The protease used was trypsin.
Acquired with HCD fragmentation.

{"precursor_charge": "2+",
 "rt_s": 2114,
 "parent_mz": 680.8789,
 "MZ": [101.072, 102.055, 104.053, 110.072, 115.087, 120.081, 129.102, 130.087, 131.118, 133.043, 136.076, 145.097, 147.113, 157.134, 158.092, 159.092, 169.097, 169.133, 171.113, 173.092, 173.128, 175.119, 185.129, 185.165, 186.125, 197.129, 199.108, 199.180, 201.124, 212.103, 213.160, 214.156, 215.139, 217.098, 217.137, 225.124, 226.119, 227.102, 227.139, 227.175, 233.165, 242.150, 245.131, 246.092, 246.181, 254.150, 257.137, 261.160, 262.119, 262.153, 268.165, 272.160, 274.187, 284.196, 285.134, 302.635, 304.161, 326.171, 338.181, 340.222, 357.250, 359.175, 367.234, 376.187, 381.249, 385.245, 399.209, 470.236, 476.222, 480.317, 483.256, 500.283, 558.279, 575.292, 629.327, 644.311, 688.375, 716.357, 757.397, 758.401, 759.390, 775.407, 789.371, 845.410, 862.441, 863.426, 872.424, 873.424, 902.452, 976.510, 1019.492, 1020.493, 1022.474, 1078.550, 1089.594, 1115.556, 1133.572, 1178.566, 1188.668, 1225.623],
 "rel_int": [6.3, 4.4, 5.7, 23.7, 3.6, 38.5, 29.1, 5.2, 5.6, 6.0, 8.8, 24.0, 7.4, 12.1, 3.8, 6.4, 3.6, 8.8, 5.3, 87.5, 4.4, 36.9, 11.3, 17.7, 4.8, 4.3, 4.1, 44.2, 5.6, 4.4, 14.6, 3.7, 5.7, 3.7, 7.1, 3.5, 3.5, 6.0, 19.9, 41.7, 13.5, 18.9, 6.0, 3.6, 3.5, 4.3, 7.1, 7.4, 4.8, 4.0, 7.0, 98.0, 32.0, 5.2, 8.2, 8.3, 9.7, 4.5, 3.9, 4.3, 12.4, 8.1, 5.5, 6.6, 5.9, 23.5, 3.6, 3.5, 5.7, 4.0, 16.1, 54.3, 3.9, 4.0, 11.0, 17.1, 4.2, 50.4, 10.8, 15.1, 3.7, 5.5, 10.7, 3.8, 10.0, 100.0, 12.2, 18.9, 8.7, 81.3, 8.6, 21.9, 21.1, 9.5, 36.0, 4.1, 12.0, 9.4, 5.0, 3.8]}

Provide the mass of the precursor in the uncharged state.
1359.743 Da, found by subtracting 1.00728 from the m/z and multiplying the difference by 2.

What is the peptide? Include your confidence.
1. TAVILFSEPEVR (almost certain)

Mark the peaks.
mz,ion
102.055,immonium E
120.081,immonium F
145.097,a2
158.092,y1-NH3
171.113,internal AV
173.092,b2
175.119,y1
185.165,internal VI-CO
199.108,internal EP-CO
199.180,internal IL-CO
213.160,internal VI
227.102,internal EP
227.175,internal IL
233.165,internal LF-CO
254.150,b3-H2O
261.160,internal LF
272.160,b3
274.187,y2
284.196,internal AVI
326.171,internal PEV
357.250,a4
367.234,b4-H2O
385.245,b4
480.317,b5-H2O
483.256,y4-NH3
500.283,y4
629.327,y5
716.357,y6
845.410,y7-H2O
863.426,y7
976.510,y8
1089.594,y9
1188.668,y10
Another precursor seems to contribute: ALGVC(cam)SSLVWDR (2+, m/z 681.84): b2 185.129, b3 242.150, y3 476.222, y4 575.292, y5 688.375, y6 775.407, y7 862.441, y8 1022.474, y10 1178.566